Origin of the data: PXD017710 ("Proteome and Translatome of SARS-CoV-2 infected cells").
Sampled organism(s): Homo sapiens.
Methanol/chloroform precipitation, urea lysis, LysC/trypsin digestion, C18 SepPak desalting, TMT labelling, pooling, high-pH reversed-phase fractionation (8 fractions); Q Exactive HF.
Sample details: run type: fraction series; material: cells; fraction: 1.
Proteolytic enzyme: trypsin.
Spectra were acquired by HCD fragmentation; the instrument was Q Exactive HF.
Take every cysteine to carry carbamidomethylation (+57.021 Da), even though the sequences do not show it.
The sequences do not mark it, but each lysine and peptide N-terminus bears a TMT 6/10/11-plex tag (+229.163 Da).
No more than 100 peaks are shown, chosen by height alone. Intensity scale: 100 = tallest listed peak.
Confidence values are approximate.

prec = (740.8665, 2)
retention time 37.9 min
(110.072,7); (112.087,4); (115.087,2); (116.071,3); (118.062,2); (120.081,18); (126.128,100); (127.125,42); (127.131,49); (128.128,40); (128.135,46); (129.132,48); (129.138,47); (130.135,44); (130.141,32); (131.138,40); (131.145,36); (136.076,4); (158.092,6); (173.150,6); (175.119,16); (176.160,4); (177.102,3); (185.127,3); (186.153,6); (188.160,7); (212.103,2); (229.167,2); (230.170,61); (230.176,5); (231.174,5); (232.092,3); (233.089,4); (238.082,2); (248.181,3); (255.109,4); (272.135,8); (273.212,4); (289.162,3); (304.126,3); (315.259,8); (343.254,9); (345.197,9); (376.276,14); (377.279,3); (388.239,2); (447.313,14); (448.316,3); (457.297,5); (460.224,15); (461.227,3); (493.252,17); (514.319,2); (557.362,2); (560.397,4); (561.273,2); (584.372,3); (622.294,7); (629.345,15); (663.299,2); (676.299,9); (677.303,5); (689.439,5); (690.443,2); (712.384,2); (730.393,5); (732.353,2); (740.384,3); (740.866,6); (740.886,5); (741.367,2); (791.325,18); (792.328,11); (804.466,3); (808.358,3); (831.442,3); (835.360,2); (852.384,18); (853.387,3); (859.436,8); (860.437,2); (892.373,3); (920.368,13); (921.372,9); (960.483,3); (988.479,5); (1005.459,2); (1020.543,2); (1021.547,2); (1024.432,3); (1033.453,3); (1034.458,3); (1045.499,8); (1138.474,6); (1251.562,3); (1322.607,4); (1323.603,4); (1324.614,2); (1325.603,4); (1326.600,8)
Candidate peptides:
  LNGDTEEGFNR 0.99
Formula: C59[13C]4H98N17[15N]O23; Monoisotopic mass: 1479.7157 Da; Explained intensity: 74%; Organism: Homo sapiens; Neutral mass: 1479.718 Da; Residues whose order the peaks leave open: none
Fragment ions: immonium R-NH3 (112.087); immonium F (120.081); tag reporter (126.128); tag reporter (127.125); tag reporter (127.131); tag reporter (128.128); tag reporter (128.135); tag reporter (129.132); tag reporter (129.138); tag reporter (130.135); tag reporter (130.141); tag reporter (131.138); tag reporter (131.145); y1-NH3 (158.092); y1 (175.119); whole tag (230.170); whole tag isotope (231.174); y2-NH3 (272.135); y2 (289.162); a1 (315.259); b1 (343.254); b2 (457.297); y4 (493.252); b3 (514.319); y5 (622.294); b4 (629.345); b5-H2O (712.384); b5 (730.393); precursor-NH3(2+) (732.353); precursor(2+) (740.866); precursor(2+) isotope (741.367); a6 (831.442); y7-NH3 (835.360); y7 (852.384); y7 isotope (853.387); b6 (859.436); b6 isotope (860.437); a7 (960.483); b7 (988.479); y9 (1024.432); b8 (1045.499); y10 (1138.474)